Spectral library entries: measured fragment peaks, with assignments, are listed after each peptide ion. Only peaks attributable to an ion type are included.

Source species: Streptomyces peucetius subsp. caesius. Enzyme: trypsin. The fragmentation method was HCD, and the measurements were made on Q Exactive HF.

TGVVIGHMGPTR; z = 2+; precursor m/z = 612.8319
86.097, 46 immonium L/I | 110.072, 19 immonium H | 112.087, 9 immonium R-NH3 |
159.077, 32 b2 | 175.119, 37 y1 | 258.145, 71 b3 |
308.173, 12 internal IGH | 349.676, 13 y6++ | 357.214, 25 b4 |
430.240, 30 y4 | 561.281, 29 y5 | 755.363, 100 y7 |
868.448, 72 y8 | 967.516, 37 y9
Confidence: 0.99

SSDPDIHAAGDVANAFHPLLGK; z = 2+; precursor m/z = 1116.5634
204.134, 14 y2 | 209.103, 14 internal HA | 211.144, 17 internal PL |
213.087, 17 internal DP | 251.150, 9 internal IH | 290.098, 10 b3 |
317.219, 23 y3 | 324.229, 10 internal PLL | 430.303, 9 y4 |
463.230, 12 internal PDIH | 502.177, 11 b5 | 527.356, 100 y5 |
534.270, 13 internal PDIHA | 605.304, 9 internal PDIHAA | 615.262, 16 b6 |
664.418, 14 y6 | 724.327, 9 a7 | 752.322, 24 b7 |
809.425, 14 y16++ | 823.359, 22 b8 | 894.393, 14 b9 |
972.011, 19 y19++ | 1066.444, 10 b11 | 1338.717, 20 y13 |
1409.754, 32 y14 | 1480.792, 33 y15 | 1568.694, 9 b16 |
1569.705, 10 b16 iso1 | 1617.850, 19 y16 | 1705.766, 14 b17
Confidence: 0.99